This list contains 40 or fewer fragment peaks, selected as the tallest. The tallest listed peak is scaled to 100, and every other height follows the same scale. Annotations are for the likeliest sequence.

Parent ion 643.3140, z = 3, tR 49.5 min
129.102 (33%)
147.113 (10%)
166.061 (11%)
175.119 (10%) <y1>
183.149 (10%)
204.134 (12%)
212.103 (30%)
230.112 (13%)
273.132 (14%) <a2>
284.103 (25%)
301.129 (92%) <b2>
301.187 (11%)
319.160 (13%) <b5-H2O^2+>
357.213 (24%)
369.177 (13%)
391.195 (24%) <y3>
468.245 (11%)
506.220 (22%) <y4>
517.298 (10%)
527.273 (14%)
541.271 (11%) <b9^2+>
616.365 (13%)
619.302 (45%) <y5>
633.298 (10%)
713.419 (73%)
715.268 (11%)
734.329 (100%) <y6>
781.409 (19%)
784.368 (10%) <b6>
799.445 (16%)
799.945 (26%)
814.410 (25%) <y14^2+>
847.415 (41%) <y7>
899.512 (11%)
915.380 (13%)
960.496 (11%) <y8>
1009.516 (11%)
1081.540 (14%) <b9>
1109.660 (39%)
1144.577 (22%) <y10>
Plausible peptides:
1. YHPKEEPSLIDIDSER - fairly confident, 90%
PTMs: none; Error: -6.3 ppm
Likely also present: GTAVTDSGKPISVPVGDVVK (3+), giving 147.113 y1, 230.112 b3, 517.298 y5, 616.365 y6, 713.419 y7, 1109.660 y11

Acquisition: Cleaved with trypsin. Peptides were fragmented with HCD and the spectra were recorded on Q Exactive.